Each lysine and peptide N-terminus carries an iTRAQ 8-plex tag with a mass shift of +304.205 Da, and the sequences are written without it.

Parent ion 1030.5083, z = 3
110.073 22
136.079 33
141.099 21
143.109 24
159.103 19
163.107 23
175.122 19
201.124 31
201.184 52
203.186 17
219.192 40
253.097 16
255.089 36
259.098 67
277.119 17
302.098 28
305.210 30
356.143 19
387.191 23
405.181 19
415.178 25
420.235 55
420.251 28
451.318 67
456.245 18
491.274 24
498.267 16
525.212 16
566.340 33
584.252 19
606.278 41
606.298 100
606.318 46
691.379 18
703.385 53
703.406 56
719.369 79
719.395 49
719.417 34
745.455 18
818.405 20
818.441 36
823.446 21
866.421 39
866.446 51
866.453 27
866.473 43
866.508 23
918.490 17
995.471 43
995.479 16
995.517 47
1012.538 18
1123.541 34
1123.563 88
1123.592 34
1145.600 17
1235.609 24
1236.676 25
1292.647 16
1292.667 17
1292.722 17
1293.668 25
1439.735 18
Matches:
1. DADLFEQIGEDIFFDLVDHDK	almost certain
Modifications: only the fixed ones; Monoisotopic mass: 3088.5491 Da; Explained intensity: 37%; Cleavages seen: 15 of 20
Fragment assignments: {"y1": 451.318, "y2": 566.340, "y3": 703.406, "y4": 818.441, "y7": 1145.600, "y8": 1292.667, "y9": 1439.735, "b1": 420.235, "b2": 491.274, "b3": 606.298, "b4": 719.395, "b5": 866.453, "b6": 995.517, "b7": 1123.563, "b9": 1293.668, "internal GED": 302.098, "internal IGED": 415.178, "imm. H": 110.073, "intact tag": 305.210}

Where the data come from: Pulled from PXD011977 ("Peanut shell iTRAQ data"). This sample is of Arachis hypogaea origin. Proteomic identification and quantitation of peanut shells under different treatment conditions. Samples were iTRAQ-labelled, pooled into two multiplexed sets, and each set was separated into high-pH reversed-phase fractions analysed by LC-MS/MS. Sample details: run type: fraction series; material: shell; extract: high-pH reversed-phase peptide fraction; itraq channels: mixed treatment conditions. Protease: trypsin. Instrument for these spectra: TripleTOF 5600.